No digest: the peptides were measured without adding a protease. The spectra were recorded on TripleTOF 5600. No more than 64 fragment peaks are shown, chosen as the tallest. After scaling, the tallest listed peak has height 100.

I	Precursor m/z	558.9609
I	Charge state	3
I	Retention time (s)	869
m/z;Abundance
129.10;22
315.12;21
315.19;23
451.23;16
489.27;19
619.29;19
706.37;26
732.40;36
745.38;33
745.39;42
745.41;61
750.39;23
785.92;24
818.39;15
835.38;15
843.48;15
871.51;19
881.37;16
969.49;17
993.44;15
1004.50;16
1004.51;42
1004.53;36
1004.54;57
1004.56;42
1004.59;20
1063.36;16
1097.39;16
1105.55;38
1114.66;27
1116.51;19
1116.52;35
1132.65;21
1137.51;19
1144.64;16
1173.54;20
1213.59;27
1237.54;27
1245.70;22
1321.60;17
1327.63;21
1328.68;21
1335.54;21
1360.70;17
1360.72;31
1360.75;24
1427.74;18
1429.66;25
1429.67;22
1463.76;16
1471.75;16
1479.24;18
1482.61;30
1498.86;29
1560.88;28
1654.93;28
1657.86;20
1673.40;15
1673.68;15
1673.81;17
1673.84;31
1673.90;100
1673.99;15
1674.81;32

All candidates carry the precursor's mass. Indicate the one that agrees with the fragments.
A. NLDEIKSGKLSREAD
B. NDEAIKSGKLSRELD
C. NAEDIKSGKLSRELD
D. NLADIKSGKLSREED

Option C. Series b and y, matched ions: 1 for A, 6 for B, 9 for C and 1 for D.

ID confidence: 0.99
Ion assignments:
b3 315.12
y5 619.29
b13-17^2+ 706.37
y6 732.40
y13^2+ 745.39
y7-17 843.48
y9 1004.54
y10-18 1114.66
y10 1132.65
y11 1245.70
y12 1360.75
y13-18 1471.75
y14 1560.88